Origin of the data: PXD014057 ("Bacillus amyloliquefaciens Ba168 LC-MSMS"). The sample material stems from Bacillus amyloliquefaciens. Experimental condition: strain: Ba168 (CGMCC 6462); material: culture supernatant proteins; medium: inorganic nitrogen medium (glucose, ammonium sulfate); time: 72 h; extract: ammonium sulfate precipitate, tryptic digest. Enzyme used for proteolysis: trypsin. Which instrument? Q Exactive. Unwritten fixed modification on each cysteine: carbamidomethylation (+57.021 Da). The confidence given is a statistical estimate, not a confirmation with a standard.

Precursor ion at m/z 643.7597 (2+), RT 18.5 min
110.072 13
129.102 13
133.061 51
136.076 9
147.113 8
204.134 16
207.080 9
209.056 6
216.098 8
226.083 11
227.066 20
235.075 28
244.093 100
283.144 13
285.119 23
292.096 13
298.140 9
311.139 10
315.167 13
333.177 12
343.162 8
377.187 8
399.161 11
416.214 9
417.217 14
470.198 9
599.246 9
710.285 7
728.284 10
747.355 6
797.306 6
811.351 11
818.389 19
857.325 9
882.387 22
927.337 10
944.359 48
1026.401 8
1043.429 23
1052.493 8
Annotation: b2 = 244.09, y8 = 944.36, y2 = 285.12, y9 = 1043.43, b2-NH3 = 227.07, imm(H) = 110.07, a3 = 315.17, y3 = 399.16, b2-H2O = 226.08, y8-NH3 = 927.34, y6 = 728.28, y4 = 470.20, y5 = 599.25, y7 = 857.33, a2 = 216.10, y9-NH3 = 1026.40, b3 = 343.16
Candidates, best first:
1. DQVSEEEANHE: 99%
Modifications: none
Calculated mass: 1285.5059 Da
Backbone bonds with an ion: 8 of 10
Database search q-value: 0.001
From protein: Elongation factor Ts (tsf, A0AAP3YFA1)
Taxon: Bacillus amyloliquefaciens